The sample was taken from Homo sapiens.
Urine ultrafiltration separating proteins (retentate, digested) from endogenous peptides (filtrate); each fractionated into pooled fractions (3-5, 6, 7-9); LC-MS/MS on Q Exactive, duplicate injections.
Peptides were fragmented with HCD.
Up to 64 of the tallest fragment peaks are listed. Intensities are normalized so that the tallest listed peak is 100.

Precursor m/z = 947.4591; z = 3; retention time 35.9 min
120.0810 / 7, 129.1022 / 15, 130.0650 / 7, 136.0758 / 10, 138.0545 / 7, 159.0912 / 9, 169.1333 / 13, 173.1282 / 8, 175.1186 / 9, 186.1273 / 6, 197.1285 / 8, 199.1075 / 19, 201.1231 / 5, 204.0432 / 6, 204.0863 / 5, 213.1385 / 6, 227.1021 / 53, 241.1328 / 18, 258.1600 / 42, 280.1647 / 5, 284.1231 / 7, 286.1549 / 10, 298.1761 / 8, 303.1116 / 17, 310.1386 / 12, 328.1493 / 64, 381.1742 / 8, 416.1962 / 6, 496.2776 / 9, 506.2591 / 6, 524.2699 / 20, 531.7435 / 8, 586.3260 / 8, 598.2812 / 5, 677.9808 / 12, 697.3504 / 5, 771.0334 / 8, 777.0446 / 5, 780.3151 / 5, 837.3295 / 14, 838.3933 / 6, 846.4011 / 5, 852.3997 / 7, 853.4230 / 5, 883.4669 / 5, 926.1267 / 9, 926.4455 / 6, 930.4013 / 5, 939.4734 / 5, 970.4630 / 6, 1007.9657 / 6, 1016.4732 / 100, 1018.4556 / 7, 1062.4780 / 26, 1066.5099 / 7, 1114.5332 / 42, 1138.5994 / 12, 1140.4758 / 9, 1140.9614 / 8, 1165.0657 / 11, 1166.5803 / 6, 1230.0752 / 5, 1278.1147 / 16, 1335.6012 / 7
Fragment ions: 159.0912 (immonium W), 175.1186 (y1), 258.1600 (a2), 280.1647 (int TPV-H2O), 286.1549 (b2), 298.1761 (int TPV), 310.1386 (int PET-H2O), 328.1493 (int PET), 524.2699 (int PETPV), 531.7435 (y9++), 598.2812 (int PGSDLQ), 780.3151 (y6), 837.3295 (y7), 838.3933 (y14++), 852.3997 (y23+++), 1007.9657 (y18-NH3++), 1016.4732 (y18++), 1062.4780 (y9), 1114.5332 (y20++), 1165.0657 (y21++), 1278.1147 (y23++), 1335.6012 (y11)
Likeliest peptide: WVPETPVPGSDLQVC[+57.0215]LPKGPTC[+57.0215]C[+57.0215]SR (confidence 90%)
Modifications: carbamidomethylation on C15, carbamidomethylation on C22 and carbamidomethylation on C23 | Chemical formula: C122H194N34O38S3 | Calculated monoisotopic mass: 2839.3455 Da | Share of listed intensity explained: 53% | Bond coverage: 10 of 24 | Source protein: Glypican-3 (GPC3, P51654) | Protein positions: 51-75 | Taxon: Homo sapiens | Residues the ladder does not order: W1-V2, P3-E4, P6-V7, P8-D11, L12-V14, C15-L16, P17-K18, P20-S24